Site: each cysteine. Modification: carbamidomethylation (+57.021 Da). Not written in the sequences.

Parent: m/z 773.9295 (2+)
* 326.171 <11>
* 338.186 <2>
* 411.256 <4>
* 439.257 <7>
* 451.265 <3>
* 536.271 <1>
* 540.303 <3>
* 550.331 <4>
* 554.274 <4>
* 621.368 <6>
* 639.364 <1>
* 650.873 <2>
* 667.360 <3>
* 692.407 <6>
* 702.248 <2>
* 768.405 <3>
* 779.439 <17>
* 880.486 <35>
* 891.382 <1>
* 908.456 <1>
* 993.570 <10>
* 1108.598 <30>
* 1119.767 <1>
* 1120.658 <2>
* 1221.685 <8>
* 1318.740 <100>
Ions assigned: none
Sequence: none found
Measured neutral mass: 1545.844 Da

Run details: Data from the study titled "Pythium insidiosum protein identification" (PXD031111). The sample under study is from Pythium sp. PV So7. Experimental condition: strain: Pi-S; material: cell-free culture filtrate; medium: Sabouraud dextrose broth; time: 7 days; treatment: 37 °C (body temperature). Digestion: trypsin. The experiment used Bruker Daltonics micrOTOF series as its mass spectrometer.